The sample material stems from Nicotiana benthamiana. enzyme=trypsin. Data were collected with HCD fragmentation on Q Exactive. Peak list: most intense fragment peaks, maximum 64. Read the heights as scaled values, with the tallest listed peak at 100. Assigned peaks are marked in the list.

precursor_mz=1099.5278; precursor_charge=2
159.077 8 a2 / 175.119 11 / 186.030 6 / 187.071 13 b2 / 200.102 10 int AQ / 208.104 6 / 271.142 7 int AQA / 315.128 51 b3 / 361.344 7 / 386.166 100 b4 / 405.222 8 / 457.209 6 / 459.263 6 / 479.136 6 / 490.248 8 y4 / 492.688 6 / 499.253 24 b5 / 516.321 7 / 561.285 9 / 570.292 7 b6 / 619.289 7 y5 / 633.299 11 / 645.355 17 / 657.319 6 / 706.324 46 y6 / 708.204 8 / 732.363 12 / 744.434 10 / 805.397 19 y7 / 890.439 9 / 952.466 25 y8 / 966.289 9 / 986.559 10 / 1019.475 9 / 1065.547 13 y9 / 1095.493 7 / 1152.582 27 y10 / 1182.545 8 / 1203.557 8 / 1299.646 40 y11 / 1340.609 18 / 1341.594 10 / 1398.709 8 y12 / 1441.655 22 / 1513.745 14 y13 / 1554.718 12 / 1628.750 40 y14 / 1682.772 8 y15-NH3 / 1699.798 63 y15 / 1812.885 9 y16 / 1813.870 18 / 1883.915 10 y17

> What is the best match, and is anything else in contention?
DAQAIADDVFSLFVSEEVDK
Estimated probability: 99%

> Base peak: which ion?
m/z 386.166 represents b4, namely the first 4 residues (DAQA), charge 1+.

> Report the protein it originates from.
ATP synthase gamma chain, chloroplastic (ATPC, P29790, Nicotiana tabacum), residues 203 to 222 (other genes whose proteins hold it: 1).

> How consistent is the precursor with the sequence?
Calculation gives m/z 1099.5286, hence an error of -0.7 ppm.